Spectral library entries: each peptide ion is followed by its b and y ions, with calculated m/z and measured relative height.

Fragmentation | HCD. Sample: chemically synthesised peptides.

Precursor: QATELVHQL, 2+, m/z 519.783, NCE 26
peak 132.102 0.060 [y1]
peak 200.103 0.300 [b2]
peak 260.160 0.300 [y2]
peak 301.151 0.060 [b3]
peak 390.206 0.040 [b7^2]
peak 397.219 1.000 [y3]
peak 420.235 0.160 [y7^2]
peak 430.193 0.040 [b4]
peak 454.235 0.260 [b8^2]
peak 496.288 0.780 [y4]
peak 543.277 0.020 [b5]
peak 609.372 0.880 [y5]
peak 642.346 0.020 [b6]
peak 738.414 0.400 [y6]
peak 779.405 0.060 [b7]
peak 839.462 0.740 [y7]
peak 910.499 0.160 [y8]

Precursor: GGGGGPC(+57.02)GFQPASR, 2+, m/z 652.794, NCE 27
peak 172.072 0.020 [b3]
peak 175.119 0.050 [y1]
peak 229.093 0.030 [b4]
peak 262.151 0.080 [y2]
peak 286.115 0.100 [b5]
peak 333.188 0.040 [y3]
peak 383.167 0.020 [b6]
peak 430.241 1.000 [y4]
peak 461.714 0.020 [y8^2]
peak 510.240 0.740 [y9^2]
peak 538.751 0.250 [y10^2]
peak 543.198 0.080 [b7]
peak 558.299 0.260 [y5]
peak 567.261 0.080 [y11^2]
peak 595.772 0.100 [y12^2]
peak 600.219 0.030 [b8]
peak 624.283 0.030 [y13^2]
peak 705.368 0.110 [y6]
peak 747.288 0.060 [b9]
peak 762.389 0.310 [y7]
peak 875.346 0.140 [b10]
peak 922.420 0.070 [y8]
peak 1019.473 0.160 [y9]
peak 1043.436 0.020 [b12]
peak 1076.494 0.030 [y10]

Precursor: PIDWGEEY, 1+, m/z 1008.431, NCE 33
peak 182.081 0.050 [y1]
peak 211.144 0.140 [b2]
peak 311.124 0.050 [y2]
peak 326.171 1.000 [b3]
peak 440.166 0.010 [y3]
peak 497.188 0.020 [y4]
peak 512.250 0.110 [b4]
peak 569.272 0.110 [b5]
peak 683.267 0.040 [y5]
peak 698.314 0.130 [b6]
peak 827.357 0.090 [b7]

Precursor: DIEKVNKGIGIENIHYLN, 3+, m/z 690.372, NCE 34
peak 133.061 0.682 [y1]
peak 229.118 1.000 [b2]
peak 246.145 0.364 [y2]
peak 358.161 0.227 [b3]
peak 409.208 0.091 [y3]
peak 442.745 0.136 [b8^2]
peak 486.256 0.045 [b4]
peak 499.287 0.091 [b9^2]
peak 546.267 0.273 [y4]
peak 584.340 0.045 [b11^2]
peak 585.324 0.227 [b5]
peak 648.862 0.091 [b12^2]
peak 699.367 0.091 [b6]
peak 705.883 0.318 [b13^2]
peak 762.425 0.227 [b14^2]
peak 773.394 0.045 [y6]
peak 830.954 0.182 [b15^2]
peak 856.478 0.091 [y15^2]
peak 884.484 0.091 [b8]
peak 902.437 0.091 [y7]
peak 912.486 0.091 [b16^2]
peak 997.568 0.045 [b9]
peak 1072.542 0.091 [y9]

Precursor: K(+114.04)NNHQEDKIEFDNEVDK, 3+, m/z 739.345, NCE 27
peak 147.113 0.260 [y1]
peak 262.140 0.440 [y2]
peak 357.188 0.060 [b2]
peak 361.208 0.180 [y3]
peak 490.251 0.070 [y4]
peak 490.713 0.060 [b7^2]
peak 554.761 0.600 [y9^2]
peak 604.294 0.230 [y5]
peak 608.290 0.130 [b4]
peak 611.302 0.790 [b9^2]
peak 618.809 0.260 [y10^2]
peak 675.823 0.480 [b10^2]
peak 676.322 0.420 [y11^2]
peak 719.321 0.240 [y6]
peak 736.349 0.160 [b5]
peak 740.844 0.120 [y12^2]
peak 749.358 0.170 [b11^2]
peak 806.871 0.190 [b12^2]
peak 865.391 0.220 [b6]
peak 866.389 0.750 [y7]
peak 873.402 0.190 [y14^2]
peak 928.414 0.250 [b14^2]
peak 930.424 0.200 [y15^2]
peak 977.948 0.200 [b15^2]
peak 980.418 0.410 [b7]
peak 995.432 1.000 [y8]
peak 1035.462 0.240 [b16^2]
peak 1108.513 0.610 [y9]

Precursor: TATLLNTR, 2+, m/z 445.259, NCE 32
peak 173.092 0.420 [b2]
peak 175.119 0.230 [y1]
peak 274.140 0.110 [b3]
peak 276.167 0.060 [y2]
peak 308.692 0.020 [y5^2]
peak 390.210 0.320 [y3]
peak 503.294 0.920 [y4]
peak 616.378 0.500 [y5]
peak 717.425 1.000 [y6]
peak 788.462 0.110 [y7]

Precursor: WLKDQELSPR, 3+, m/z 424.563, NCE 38
peak 136.589 0.035 [y2^2]
peak 175.119 0.577 [y1]
peak 272.172 0.765 [y2]
peak 300.171 0.059 [b2]
peak 359.204 1.000 [y3]
peak 472.288 0.882 [y4]
peak 486.759 0.165 [y8^2]
peak 543.293 0.106 [b4]
peak 601.330 0.329 [y5]
peak 729.389 0.388 [y6]
peak 844.416 0.718 [y7]
peak 972.511 0.035 [y8]

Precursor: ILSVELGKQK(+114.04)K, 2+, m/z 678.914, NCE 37
peak 147.113 0.280 [y1]
peak 227.175 0.630 [b2]
peak 314.207 0.430 [b3]
peak 389.251 0.600 [y2]
peak 408.259 0.130 [y6^2]
peak 472.780 0.190 [y7^2]
peak 517.309 0.310 [y3]
peak 522.314 0.130 [y8^2]
peak 565.830 0.200 [y9^2]
peak 622.372 0.210 [y10^2]
peak 645.404 0.180 [y4]
peak 702.426 1.000 [y5]
peak 815.510 0.810 [y6]
peak 944.552 0.680 [y7]
peak 1043.621 0.210 [y8]
peak 1130.653 0.970 [y9]
peak 1243.737 0.100 [y10]

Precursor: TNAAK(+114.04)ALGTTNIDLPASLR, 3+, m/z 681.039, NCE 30
peak 175.119 0.050 [y1]
peak 216.098 0.330 [b2]
peak 272.166 0.170 [y5^2]
peak 287.135 0.200 [b3]
peak 288.203 0.020 [y2]
peak 328.708 0.020 [y6^2]
peak 358.172 0.050 [b4]
peak 375.235 0.040 [y3]
peak 446.272 0.070 [y4]
peak 522.278 0.020 [b10^2]
peak 543.325 1.000 [y5]
peak 579.299 0.020 [b11^2]
peak 600.310 0.080 [b5]
peak 635.841 0.020 [b12^2]
peak 656.409 0.390 [y6]
peak 671.347 0.070 [b6]
peak 693.355 0.010 [b13^2]
peak 771.436 0.870 [y7]
peak 784.431 0.090 [b7]
peak 841.453 0.040 [b8]
peak 842.473 0.050 [y15^2]
peak 877.992 0.030 [y16^2]
peak 884.520 0.170 [y8]
peak 913.510 0.030 [y17^2]
peak 942.500 0.050 [b9]
peak 998.563 0.150 [y9]
peak 1043.548 0.030 [b10]
peak 1099.611 0.060 [y10]
peak 1157.591 0.040 [b11]
peak 1200.658 0.010 [y11]
peak 1257.680 0.050 [y12]
peak 1370.764 0.020 [y13]
peak 1441.801 0.010 [y14]

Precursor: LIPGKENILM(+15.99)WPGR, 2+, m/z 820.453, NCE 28
peak 227.175 0.020 [b2]
peak 329.193 0.030 [y3]
peak 515.273 0.020 [y4]
peak 630.332 0.020 [y10^2]
peak 658.843 0.020 [y11^2]
peak 662.308 0.020 [y5]
peak 707.369 1.000 [y12^2]
peak 752.430 0.020 [b7]
peak 763.911 0.020 [y13^2]
peak 775.392 0.030 [y6]
peak 1002.519 0.030 [y8]
peak 1131.562 0.030 [y9]
peak 1413.731 0.040 [y12]

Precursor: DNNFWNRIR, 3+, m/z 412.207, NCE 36
peak 175.119 0.630 [y1]
peak 222.656 0.090 [y3^2]
peak 230.077 0.210 [b2]
peak 279.677 1.000 [y4^2]
peak 288.203 0.240 [y2]
peak 372.717 0.780 [y5^2]
peak 444.304 0.020 [y3]
peak 446.251 0.380 [y6^2]
peak 503.272 0.370 [y7^2]
peak 558.347 0.080 [y4]
peak 560.294 0.040 [y8^2]
peak 744.426 0.050 [y5]

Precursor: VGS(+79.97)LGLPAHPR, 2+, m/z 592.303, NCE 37
peak 157.097 0.040 [b2]
peak 175.119 0.080 [y1]
peak 272.172 0.200 [y2]
peak 289.164 0.090 [y5^2]
peak 324.096 0.030 [b3]
peak 345.706 0.020 [y6^2]
peak 409.231 0.050 [y3]
peak 480.268 0.050 [y4]
peak 577.320 1.000 [y5]
peak 690.405 0.130 [y6]
peak 747.426 0.400 [y7]
peak 860.510 0.070 [y8]

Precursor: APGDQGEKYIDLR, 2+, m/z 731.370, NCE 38
peak 169.097 0.130 [b2]
peak 175.119 0.460 [y1]
peak 226.119 0.100 [b3]
peak 288.203 1.000 [y2]
peak 341.146 0.140 [b4]
peak 403.230 0.110 [y3]
peak 516.314 0.170 [y4]
peak 561.301 0.040 [y9^2]
peak 647.325 0.100 [y11^2]
peak 679.377 0.400 [y5]
peak 695.852 0.320 [y12^2]
peak 807.472 0.280 [y6]
peak 936.515 0.110 [y7]
peak 993.536 0.310 [y8]
peak 1121.595 0.140 [y9]
peak 1293.643 0.210 [y11]

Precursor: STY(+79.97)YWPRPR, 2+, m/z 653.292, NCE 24
peak 175.119 0.420 [y1]
peak 272.172 0.380 [y2]
peak 356.206 0.420 [y5^2]
peak 432.117 0.140 [b3]
peak 437.738 0.470 [y6^2]
peak 525.326 1.000 [y4]
peak 559.253 0.330 [y7^2]
peak 595.180 0.600 [b4]
peak 609.776 0.150 [y8^2]
peak 711.405 0.540 [y5]
peak 781.259 0.280 [b5]
peak 1034.413 0.310 [b7]
peak 1117.498 0.090 [y7]